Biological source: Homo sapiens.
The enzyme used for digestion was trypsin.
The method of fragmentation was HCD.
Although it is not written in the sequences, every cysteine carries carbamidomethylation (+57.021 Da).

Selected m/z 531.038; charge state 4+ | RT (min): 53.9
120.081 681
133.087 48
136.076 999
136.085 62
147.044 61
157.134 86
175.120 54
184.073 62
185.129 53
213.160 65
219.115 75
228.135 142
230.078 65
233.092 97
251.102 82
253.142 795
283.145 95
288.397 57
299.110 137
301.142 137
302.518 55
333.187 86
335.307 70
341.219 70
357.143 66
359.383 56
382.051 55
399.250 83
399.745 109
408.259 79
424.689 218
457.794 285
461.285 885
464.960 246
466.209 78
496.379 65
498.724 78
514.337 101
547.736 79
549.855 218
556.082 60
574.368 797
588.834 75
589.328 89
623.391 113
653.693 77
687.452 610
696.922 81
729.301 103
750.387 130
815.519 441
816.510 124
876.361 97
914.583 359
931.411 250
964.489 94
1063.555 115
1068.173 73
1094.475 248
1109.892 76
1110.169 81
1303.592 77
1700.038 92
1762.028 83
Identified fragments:
461.285 → y4
574.368 → y5 +I
687.452 → y6 +L
815.519 → y7 +Q
408.259 → y7(2+)
914.583 → y8 +V
457.794 → y8(2+)
514.337 → y9(2+) +I
549.855 → y10(2+) +A
623.391 → y11(2+) +F
696.922 → y12(2+) +F
729.301 → b6
876.361 → b7 +F
1094.475 → b9 +FA
547.736 → b9(2+)
399.250 → y7-18(2+)
399.745 → y7-17(2+)
251.102 → a2
157.134 → AI-28 internal
185.129 → AI internal
213.160 → IV internal
219.115 → FA internal
228.135 → VQ internal
341.219 → IVQ internal
120.081 → imm(F)
136.076 → imm(Y)
Match: YDGHQQFFAIVQLIGTRK (99%)
Mods: none
Elemental formula: C98H149N27O26
Monoisotopic mass: 2120.1167 Da
Explained intensity: 62%
Protein: E3 ubiquitin-protein ligase SIAH1 (SIAH1, Q8IUQ4)
Taxon: Homo sapiens
Residues whose order the peaks leave open: Y1-Q6, G15-K18